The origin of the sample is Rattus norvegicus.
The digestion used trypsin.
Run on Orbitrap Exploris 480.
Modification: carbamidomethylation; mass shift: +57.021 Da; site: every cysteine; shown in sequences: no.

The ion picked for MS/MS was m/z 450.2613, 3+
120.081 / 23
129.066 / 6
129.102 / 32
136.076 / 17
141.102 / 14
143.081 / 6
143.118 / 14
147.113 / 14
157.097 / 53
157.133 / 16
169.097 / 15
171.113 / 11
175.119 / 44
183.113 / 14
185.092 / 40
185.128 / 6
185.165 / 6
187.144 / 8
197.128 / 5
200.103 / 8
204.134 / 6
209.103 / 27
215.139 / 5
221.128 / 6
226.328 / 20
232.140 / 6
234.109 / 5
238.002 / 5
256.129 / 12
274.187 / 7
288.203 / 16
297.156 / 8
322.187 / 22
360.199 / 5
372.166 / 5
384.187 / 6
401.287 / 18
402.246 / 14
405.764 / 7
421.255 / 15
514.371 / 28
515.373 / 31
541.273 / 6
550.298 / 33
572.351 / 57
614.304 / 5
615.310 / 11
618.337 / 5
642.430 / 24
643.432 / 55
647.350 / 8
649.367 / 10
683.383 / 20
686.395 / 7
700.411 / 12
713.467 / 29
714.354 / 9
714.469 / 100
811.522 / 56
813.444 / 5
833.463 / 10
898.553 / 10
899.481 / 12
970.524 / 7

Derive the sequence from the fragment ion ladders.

Precursor (3+) at m/z 450.2613: neutral mass 1347.762 Da.

We read the y series from the C-terminus, starting from water plus a proton (19.018):
y1 175.119: +156.101 = R
y2 274.187: +99.068 = V
y3 402.246: +128.059 = Q
y5 572.351: +170.105 = a mass that would fit A + V, or G + L/I
y6 700.411: +128.060 = Q
Last y ion to whole peptide (MH+): 648.36 = residues left unassigned

b ions in order from the N-terminus, measured from a proton (1.007):
b2 209.103: +208.096 = a mass that would fit A + H
b3 322.187: +113.084 = L/I
b4 421.255: +99.068 = V
b5 550.298: +129.043 = E
b6 649.367: +99.069 = V

Result: (208.096 Da)LVEVQ(170.105 Da)QVR, incomplete where a mass is shown. Any L could be I.

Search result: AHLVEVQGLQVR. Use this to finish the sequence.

- AH: calculated 208.096, observed 208.096
- GL: calculated 170.106, observed 170.105
Its calculated mass is 1347.762 Da, and the precursor gives 1347.762.

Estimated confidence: 0.99
Identified fragments:
572.351 → y5
175.119 → y1
550.298 → b5
209.103 → b2
322.187 → b3
683.383 → y6-NH3
421.255 → b4
402.246 → y3
700.411 → y6
649.367 → b6
274.187 → y2
Probable second peptide in the scan: SPAQILLR [z=2] - b2 185.092, b3 256.129, y2 288.203, b4 384.187, y3 401.287, y4 514.371, y5 642.430, y6 713.467